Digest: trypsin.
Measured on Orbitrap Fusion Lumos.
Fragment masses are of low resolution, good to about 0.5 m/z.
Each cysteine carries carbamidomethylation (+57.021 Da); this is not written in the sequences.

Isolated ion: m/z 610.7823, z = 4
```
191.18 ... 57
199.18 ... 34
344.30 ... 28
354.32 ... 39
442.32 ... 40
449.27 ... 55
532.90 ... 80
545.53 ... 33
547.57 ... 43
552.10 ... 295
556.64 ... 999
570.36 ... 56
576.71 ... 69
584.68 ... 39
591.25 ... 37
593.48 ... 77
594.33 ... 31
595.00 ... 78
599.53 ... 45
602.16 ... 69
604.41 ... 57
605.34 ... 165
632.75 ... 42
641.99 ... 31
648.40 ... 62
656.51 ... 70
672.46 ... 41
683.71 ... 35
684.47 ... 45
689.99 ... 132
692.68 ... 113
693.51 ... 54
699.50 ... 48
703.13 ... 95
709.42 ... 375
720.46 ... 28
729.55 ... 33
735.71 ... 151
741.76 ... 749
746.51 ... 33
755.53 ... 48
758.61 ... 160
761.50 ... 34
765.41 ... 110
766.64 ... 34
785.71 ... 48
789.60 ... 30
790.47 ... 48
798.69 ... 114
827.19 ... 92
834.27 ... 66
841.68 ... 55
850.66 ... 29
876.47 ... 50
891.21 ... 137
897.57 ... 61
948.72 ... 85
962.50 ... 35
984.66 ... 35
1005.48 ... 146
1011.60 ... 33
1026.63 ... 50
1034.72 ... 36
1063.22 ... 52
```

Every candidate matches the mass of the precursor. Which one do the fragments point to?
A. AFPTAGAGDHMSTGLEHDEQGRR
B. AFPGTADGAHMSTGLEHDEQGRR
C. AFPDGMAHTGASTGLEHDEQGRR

Choose B, AFPGTADGAHMSTGLEHDEQGRR.

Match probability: 99%
Ions assigned:
- 692.68: y12++
- 758.61: y13++
- 827.19: y14++
- 891.21: y16++
- 948.72: y17++
- 689.99: y19+++
- 1063.22: y20++
- 709.42: y20+++
- 741.76: y21+++
- 703.13: y20-H2O+++
- 191.18: a2
- 735.71: y21-H2O+++ or y21-NH3+++